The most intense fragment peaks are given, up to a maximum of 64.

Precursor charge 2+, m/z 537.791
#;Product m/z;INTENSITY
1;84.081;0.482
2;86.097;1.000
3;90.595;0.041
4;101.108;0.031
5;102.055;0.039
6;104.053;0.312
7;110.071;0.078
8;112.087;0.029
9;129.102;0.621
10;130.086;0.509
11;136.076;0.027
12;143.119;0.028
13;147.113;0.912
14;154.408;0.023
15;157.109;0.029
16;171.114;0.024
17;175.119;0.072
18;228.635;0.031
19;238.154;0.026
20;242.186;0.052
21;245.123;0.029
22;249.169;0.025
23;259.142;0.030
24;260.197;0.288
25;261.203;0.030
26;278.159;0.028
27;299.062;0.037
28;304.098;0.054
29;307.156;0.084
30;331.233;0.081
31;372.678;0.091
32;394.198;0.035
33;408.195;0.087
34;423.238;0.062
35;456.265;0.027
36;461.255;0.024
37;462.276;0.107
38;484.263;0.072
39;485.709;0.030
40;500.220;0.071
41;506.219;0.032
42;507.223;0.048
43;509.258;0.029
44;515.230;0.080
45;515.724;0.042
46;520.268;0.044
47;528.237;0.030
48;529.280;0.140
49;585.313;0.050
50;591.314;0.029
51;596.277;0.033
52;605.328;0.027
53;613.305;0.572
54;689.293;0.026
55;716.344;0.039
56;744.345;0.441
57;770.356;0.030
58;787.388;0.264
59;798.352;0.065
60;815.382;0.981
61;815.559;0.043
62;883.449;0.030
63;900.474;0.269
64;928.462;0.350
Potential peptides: {"RNNVEMAIK": "99%"}
Formula: C44H79N15O14S; Calculated mass: 1073.5652 Da; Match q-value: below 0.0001; Observed mass: 1073.567 Da
Explained peaks:
mz,ion
84.08,immonium K-NH3
86.10,immonium L/I
101.11,immonium K
102.06,immonium E
104.05,immonium M
112.09,immonium R-NH3
129.10,y1-H2O
130.09,y1-NH3
147.11,y1
242.19,y2-H2O
260.20,y2
307.16,b5++
331.23,y3
372.68,b6++
408.20,b7++
456.27,a4
462.28,y4
484.26,b4
529.28,p-NH3++
585.31,a5
591.31,y5
596.28,b5-NH3
613.31,b5
744.35,b6
787.39,a7
798.35,b7-NH3
815.38,b7
900.47,a8
928.46,b8

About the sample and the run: Derived from Maribacter sp. MAR_2009_72. Sample conditions: strain: MAR_2009_72 (DSM 29384); material: cells; medium: HaHa_100V with 0.3 g/L casamino acids; treatment: galactose; dose: 2 g/L; time: harvest at OD600 0.25. The proteins were cleaved with trypsin. Acquired on Q Exactive HF with HCD.